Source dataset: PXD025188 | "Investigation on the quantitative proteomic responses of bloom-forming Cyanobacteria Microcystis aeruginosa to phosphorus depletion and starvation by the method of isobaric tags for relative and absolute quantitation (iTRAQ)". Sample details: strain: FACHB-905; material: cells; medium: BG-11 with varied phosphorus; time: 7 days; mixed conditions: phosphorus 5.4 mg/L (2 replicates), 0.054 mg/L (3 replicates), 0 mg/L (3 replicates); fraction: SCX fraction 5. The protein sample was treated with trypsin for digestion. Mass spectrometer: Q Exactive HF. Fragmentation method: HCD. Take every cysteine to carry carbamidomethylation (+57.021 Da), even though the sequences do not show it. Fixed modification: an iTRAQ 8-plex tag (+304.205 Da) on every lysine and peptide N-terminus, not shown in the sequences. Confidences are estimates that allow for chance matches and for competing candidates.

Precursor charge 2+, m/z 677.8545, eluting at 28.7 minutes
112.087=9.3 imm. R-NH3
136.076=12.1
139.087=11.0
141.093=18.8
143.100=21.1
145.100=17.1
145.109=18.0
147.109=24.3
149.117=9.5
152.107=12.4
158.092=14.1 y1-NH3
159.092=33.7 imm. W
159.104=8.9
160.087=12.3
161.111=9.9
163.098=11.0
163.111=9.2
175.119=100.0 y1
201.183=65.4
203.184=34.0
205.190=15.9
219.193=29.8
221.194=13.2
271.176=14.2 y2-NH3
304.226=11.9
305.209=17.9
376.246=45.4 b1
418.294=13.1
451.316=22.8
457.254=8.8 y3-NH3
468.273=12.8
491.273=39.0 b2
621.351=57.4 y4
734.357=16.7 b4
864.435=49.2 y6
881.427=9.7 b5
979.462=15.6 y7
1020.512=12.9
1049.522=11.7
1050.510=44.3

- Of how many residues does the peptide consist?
  Number of residues: 8.

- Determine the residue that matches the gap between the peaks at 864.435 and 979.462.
  A residue mass of 115.027, that of asparagine (N) with deamidation, matches the observed gap of 115.027.

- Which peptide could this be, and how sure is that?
  AN[Deamidated]QDFWIR
Reliability: secure, 99%

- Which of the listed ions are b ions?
  b1, b2, b4 and b5.